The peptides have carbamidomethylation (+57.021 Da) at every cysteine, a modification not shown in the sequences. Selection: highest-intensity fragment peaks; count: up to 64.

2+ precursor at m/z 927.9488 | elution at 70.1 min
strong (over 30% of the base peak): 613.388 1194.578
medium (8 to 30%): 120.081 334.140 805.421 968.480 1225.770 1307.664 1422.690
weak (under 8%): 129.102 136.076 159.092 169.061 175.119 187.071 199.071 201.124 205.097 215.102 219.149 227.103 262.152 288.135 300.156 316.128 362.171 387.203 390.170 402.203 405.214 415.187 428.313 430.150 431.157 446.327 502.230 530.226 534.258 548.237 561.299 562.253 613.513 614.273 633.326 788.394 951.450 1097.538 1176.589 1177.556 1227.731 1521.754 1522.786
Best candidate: EGFVDLPEYPFGLESR
Confidence: 99%
Precursor mass error: -0.3 ppm
Explained intensity: 69%
Bonds covered: 10 of 15
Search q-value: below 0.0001
Protein: S-methylmethionine--homocysteine S-methyltransferase BHMT2 (BHMT2, Q9H2M3)
Taxon: Homo sapiens
Observed mass: 1853.883 Da
Explained peaks: y1 (175.119), y2 (262.152), y5 (561.299), y7 (805.421), y8 (968.480), y10 (1194.578), y11 (1307.664), y12 (1422.690), y13 (1521.754), b2 (187.071), b3 (334.140), b5 (548.237), y7-NH3 (788.394), y8-NH3 (951.450), y10-NH3 (1177.556), b2-H2O (169.061), b3-H2O (316.128), b5-H2O (530.226), GF internal (205.097), VD internal (215.102), PE internal (227.103), GLE internal (300.156), FVD internal (362.171), PEY internal (390.170), immonium F (120.081), immonium Y (136.076)

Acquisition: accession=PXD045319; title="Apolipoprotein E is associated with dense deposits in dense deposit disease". The sample derives from Homo sapiens. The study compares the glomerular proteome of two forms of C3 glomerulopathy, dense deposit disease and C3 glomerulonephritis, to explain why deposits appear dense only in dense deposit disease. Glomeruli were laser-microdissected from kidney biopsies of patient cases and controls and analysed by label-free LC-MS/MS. Sample conditions: material: laser-microdissected glomeruli (FFPE kidney biopsy). enzyme=trypsin.